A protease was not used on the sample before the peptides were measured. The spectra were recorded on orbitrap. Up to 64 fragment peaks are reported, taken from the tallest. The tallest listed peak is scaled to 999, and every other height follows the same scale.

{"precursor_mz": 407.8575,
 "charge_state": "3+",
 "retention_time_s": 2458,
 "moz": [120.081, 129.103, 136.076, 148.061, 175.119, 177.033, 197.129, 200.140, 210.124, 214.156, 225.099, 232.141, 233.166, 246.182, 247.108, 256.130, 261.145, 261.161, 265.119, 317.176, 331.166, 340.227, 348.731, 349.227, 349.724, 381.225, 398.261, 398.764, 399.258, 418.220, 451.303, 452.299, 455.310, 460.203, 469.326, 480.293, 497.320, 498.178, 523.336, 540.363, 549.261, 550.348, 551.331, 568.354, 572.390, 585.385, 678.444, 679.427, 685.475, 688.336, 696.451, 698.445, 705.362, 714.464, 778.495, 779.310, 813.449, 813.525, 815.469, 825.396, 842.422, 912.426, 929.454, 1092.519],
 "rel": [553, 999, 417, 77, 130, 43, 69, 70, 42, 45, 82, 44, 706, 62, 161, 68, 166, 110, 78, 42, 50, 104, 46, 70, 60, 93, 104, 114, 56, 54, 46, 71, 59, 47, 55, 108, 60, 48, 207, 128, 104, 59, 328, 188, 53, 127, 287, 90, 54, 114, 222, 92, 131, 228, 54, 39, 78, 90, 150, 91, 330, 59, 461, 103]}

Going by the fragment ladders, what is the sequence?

From precursor m/z 407.8575 and charge 3+, the neutral mass comes to 1220.551 Da.

y-ion series, C-terminus onward, starting at 19.018 (water plus a proton):
y1 175.119: +156.101 = R
y2 232.141: +57.022 = G
y3 418.220: +186.079 = W
y4 549.261: +131.041 = M
y5 705.362: +156.101 = R
y6 842.422: +137.060 = H
y7 929.454: +87.032 = S
y8 1092.519: +163.065 = Y
Interval from the last y ion to the full peptide (MH+): 129.04 = E

Assigned peptide EYSHRMWGR, theoretical mass 1220.551 Da.

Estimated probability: 99%
Explained peaks: 175.119 y1, 232.141 y2, 418.220 y3, 549.261 y4, 705.362 y5, 842.422 y6, 929.454 y7, 1092.519 y8, 688.336 y5-NH3, 825.396 y6-NH3, 912.426 y7-NH3, 265.119 a2, 136.076 imm Y